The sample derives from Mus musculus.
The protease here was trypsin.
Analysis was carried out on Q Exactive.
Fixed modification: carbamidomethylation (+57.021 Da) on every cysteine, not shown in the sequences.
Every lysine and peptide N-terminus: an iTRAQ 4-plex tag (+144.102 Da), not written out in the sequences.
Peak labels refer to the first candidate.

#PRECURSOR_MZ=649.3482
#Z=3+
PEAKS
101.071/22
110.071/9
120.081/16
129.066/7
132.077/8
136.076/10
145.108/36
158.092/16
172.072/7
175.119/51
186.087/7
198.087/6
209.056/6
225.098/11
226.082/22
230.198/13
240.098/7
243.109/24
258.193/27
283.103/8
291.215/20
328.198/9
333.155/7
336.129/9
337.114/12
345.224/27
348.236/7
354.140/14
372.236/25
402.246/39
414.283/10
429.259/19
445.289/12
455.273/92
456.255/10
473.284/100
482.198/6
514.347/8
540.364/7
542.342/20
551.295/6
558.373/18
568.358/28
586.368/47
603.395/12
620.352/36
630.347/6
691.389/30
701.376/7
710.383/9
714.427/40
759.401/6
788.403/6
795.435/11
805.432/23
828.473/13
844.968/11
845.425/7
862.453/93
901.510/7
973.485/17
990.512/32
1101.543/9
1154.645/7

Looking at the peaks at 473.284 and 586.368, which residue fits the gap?
Gap 113.084: leucine or isoleucine (L/I), residue mass 113.084.

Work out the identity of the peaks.
101.071: imm. Q, 120.081: imm. F, 145.108: intact tag, 158.092: y1-NH3, 172.072: int GN, 175.119: y1, 186.087: int QG, 230.198: a1, 243.109: int QN, 258.193: b1, 328.198: y3-NH3, 333.155: int NAF, 345.224: y3, 372.236: b2, 445.289: a3, 455.273: b3-H2O, 456.255: b3-NH3, 473.284: b3, 558.373: a4, 568.358: b4-H2O, 586.368: b4, 620.352: y5, 691.389: y6, 714.427: b5, 788.403: y7-NH3, 805.432: y7, 828.473: b6, 845.425: y8-NH3, 862.453: y8, 973.485: y9-NH3, 990.512: y9, 1101.543: y10-NH3

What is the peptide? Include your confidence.
* LNTLQNQQGNAFQGLR - near certain, 99%

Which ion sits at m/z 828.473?
The peak at m/z 828.473 belongs to b6, i.e. the first 6 residues (LNTLQN), charge 1+.

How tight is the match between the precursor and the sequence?
With a calculated m/z of 649.3490, the error comes to -1.2 ppm.